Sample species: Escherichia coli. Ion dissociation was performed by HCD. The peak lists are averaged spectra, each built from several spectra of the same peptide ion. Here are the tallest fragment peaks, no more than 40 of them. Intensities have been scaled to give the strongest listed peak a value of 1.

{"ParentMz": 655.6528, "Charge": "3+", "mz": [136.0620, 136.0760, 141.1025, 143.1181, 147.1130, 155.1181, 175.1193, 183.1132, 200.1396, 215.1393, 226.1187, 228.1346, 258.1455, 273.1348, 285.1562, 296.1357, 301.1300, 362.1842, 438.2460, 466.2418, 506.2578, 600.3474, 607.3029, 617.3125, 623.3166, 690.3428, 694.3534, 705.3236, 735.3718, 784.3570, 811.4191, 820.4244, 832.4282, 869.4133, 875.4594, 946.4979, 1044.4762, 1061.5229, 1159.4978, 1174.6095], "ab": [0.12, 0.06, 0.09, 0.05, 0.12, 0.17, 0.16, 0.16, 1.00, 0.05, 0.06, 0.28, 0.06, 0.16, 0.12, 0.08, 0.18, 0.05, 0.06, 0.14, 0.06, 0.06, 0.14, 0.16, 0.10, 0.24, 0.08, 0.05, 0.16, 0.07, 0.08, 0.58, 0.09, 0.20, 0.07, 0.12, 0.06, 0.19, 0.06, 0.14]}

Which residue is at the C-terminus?
Residue: arginine (R).

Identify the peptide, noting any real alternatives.
- NIGISAHIDAGKT(ph)TTTER (0.85)
- NIGISAHIDAGKTT(ph)TTER (0.10)

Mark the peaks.
ion	m/z
y1	175.1193
a2	200.1396
b2	228.1346
internal-GIS	258.1455
b3	285.1562
internal-SAH	296.1357
y4	506.2578
y5	607.3029
y6-H3PO4	690.3428
y12²⁺	705.3236
y14-H3PO4²⁺	735.3718
y14²⁺	784.3570
y16-H3PO4²⁺	820.4244
y16²⁺	869.4133
y8-H3PO4	875.4594
y9-H3PO4	946.4979
y9	1044.4762
y10-H3PO4	1061.5229
y10	1159.4978
y11-H3PO4	1174.6095

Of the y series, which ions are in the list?
y1, y4, y5, y9, y10, y12, y14 and y16.

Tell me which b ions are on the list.
b2 and b3.

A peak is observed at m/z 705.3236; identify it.
At m/z 705.3236 the ion is y12²⁺, which denotes the last 12 residues (HIDAGKTTTTER), charge 2+.

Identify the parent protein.
Elongation factor G (fusA, P0A6M8), residues 12 to 29.